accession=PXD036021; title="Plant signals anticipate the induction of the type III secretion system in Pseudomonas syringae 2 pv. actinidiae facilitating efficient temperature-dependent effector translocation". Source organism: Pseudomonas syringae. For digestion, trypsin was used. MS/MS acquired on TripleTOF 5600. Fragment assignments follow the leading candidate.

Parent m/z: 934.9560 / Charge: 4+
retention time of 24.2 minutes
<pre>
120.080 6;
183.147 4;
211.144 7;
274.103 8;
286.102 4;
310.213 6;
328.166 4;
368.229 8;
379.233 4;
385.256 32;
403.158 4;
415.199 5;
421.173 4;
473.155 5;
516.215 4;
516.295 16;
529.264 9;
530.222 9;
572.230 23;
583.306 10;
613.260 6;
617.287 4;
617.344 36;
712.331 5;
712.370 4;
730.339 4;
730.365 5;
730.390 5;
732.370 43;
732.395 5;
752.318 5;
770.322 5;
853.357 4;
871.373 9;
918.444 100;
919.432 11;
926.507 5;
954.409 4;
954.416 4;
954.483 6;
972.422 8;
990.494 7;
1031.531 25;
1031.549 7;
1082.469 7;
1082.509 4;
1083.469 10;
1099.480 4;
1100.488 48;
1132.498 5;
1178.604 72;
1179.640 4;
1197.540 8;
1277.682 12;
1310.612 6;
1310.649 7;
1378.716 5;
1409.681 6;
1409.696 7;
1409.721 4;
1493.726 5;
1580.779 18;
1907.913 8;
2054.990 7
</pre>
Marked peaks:
385.256: y3 +PLR
516.295: y4 +M
617.344: y5 +T
732.370: y6 +D
918.444: y7 +W
1031.531: y8 +I
1178.604: y9 +F
1277.682: y10 +V
1378.716: y11 +T
1493.726: y12 +D
1580.779: y13 +S
1907.913: y16 +PVM
954.483: y16^2
2054.990: y17 +F
572.230: b5
770.322: b7 +PT
871.373: b8 +T
972.422: b9 +T
1100.488: b10 +Q
1197.540: b11 +P
1310.612: b12 +L
1409.696: b13 +V
368.229: y3-NH3
1310.649: y23-NH3^2
752.318: b7-H2O
853.357: b8-H2O
954.416: b9-H2O
1082.469: b10-H2O
1083.469: b10-NH3
183.147: PL-CO internal
211.144: PL internal
274.103: SAD internal
310.213: PLV internal
328.166: PVM internal
403.158: WDT internal
415.199: IWD internal
421.173: SADF internal
529.264: PTTTQ internal
583.306: PLVSAD internal
120.080: Imm-F
Best hit: VNENDPTTTQPLVSADFPVMSDTVFIWDTMPLR (0.99)
Elemental formula: C166H254N40O54S2 | Theoretical neutral mass: 3735.7800 Da | Error: +4.0 ppm | Matched intensity: 83% | Neutral mass: 3735.795 Da | Stretches of unproven order: V1-D5, P6-T7, S14-D16, P18-M20, P31-R33